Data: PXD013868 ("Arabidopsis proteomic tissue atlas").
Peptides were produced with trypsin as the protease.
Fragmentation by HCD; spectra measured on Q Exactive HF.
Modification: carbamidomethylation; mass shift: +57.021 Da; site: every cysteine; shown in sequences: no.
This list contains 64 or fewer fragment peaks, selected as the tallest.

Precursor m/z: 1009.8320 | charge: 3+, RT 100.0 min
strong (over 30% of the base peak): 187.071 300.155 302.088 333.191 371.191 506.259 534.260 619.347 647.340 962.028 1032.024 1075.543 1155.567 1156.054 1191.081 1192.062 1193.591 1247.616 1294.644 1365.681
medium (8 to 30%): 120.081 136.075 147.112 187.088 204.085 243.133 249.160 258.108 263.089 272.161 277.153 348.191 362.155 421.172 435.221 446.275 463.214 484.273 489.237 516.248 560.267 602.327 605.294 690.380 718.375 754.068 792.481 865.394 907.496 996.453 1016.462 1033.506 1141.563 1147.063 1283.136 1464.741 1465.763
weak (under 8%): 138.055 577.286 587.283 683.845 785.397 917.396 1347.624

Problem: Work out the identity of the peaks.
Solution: 120.081 = F immonium | 136.075 = Y immonium | 147.112 = y1 | 187.071 = b2 | 243.133 = internal EL | 249.160 = internal LY-CO | 272.161 = a3 | 277.153 = internal LY | 300.155 = b3 | 333.191 = y2 | 348.191 = internal LYA | 435.221 = a4 | 446.275 = y3 | 463.214 = b4 | 506.259 = a5 | 516.248 = b5-H2O | 534.260 = b5 | 619.347 = a6 | 647.340 = b6 | 690.380 = a7 | 718.375 = b7 | 792.481 = y6 | 907.496 = y7 | 1032.024 = y20²⁺ | 1075.543 = y21²⁺ | 1155.567 = y22²⁺ | 1191.081 = y23²⁺ | 1193.591 = y11 | 1247.616 = y24²⁺ | 1283.136 = y25²⁺ | 1294.644 = y12 | 1365.681 = y13 | 1464.741 = y14

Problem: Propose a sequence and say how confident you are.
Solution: GELYALACSPTDATLVATGGGDDKAFLWK (99%)

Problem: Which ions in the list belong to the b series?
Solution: b2, b3, b4, b5, b6 and b7.

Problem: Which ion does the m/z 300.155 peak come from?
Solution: m/z: 300.155 | Ion: b3 | Description: the first 3 residues (GEL), charge 1+